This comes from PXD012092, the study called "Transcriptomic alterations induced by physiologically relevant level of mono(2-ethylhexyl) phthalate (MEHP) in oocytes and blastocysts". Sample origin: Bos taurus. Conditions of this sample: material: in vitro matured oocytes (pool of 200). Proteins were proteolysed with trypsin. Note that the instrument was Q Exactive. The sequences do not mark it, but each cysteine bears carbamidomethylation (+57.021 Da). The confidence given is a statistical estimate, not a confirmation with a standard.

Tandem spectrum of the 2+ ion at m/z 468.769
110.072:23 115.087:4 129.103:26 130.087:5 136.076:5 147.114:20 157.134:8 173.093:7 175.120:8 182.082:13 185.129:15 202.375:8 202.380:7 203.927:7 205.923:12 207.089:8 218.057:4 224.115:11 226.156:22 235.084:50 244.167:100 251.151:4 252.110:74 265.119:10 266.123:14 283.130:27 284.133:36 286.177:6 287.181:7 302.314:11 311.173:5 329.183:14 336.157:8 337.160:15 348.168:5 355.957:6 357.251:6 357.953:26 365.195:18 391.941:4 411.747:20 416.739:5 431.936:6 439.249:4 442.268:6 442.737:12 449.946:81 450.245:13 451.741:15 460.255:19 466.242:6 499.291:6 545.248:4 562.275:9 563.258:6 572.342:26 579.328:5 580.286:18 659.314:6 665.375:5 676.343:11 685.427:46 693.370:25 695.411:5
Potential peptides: {"NHLTNLPK": "99%"}
Modifications: none | Elemental formula: C41H69N13O12 | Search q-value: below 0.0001 | Precursor neutral mass: 935.523 Da | Residues the ladder does not order: none
Matched peaks:
- 110.07: imm(H)
- 129.10: y1-H2O
- 130.09: y1-NH3
- 147.11: y1
- 224.12: a2
- 226.16: y2-H2O
- 235.08: b2-NH3
- 244.17: y2
- 251.15: int(HL)
- 252.11: b2
- 311.17: int(LTN-H2O)
- 329.18: int(LTN)
- 348.17: b3-NH3
- 357.25: y3
- 365.20: b3
- 411.75: y7 2+
- 442.27: int(LTNL)
- 460.26: precursor-NH3 2+
- 466.24: b4
- 562.28: b5-H2O
- 563.26: b5-NH3
- 572.34: y5
- 580.29: b5
- 665.38: a6
- 676.34: b6-NH3
- 685.43: y6
- 693.37: b6